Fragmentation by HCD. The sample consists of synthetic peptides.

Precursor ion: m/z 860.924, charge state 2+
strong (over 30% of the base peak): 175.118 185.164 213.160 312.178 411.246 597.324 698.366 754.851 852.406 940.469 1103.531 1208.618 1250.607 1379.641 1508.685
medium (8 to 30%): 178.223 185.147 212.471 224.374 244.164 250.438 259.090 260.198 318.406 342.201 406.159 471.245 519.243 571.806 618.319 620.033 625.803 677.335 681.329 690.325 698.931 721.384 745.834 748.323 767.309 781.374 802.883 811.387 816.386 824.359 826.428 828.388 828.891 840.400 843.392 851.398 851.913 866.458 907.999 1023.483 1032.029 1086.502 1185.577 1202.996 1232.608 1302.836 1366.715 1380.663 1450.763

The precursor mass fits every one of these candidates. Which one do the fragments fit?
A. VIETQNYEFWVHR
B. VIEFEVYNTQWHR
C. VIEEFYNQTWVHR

The answer is C, VIEEFYNQTWVHR. For the b and y ions, the match counts are 11 for A, 11 for B and 21 for C.

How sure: 99%
Interpreted peaks:
| m/z | ion |
|---|---|
| 175.118 | y1+ |
| 185.164 | a2+ |
| 213.160 | b2+ |
| 259.090 | int(EE) |
| 312.178 | y2+ |
| 342.201 | b3+ |
| 406.159 | int(EEF) |
| 411.246 | y3+ |
| 471.245 | b4+ |
| 519.243 | int(IEEF) |
| 597.324 | y4+ |
| 618.319 | b5+ |
| 625.803 | y9++ |
| 681.329 | y10-H2O++ |
| 690.325 | y10++ |
| 698.366 | y5+ |
| 745.834 | y11-H2O++ |
| 754.851 | y11++ |
| 781.374 | b6+ |
| 802.883 | y12-NH3++ |
| 811.387 | y12++ |
| 826.428 | y6+ |
| 851.913 | precursor-H2O++ |
| 852.406 | precursor-NH3++ |
| 940.469 | y7+ |
| 1023.483 | b8+ |
| 1086.502 | y8-NH3+ |
| 1103.531 | y8+ |
| 1232.608 | y9-H2O+ |
| 1250.607 | y9+ |
| 1379.641 | y10+ |
| 1508.685 | y11+ |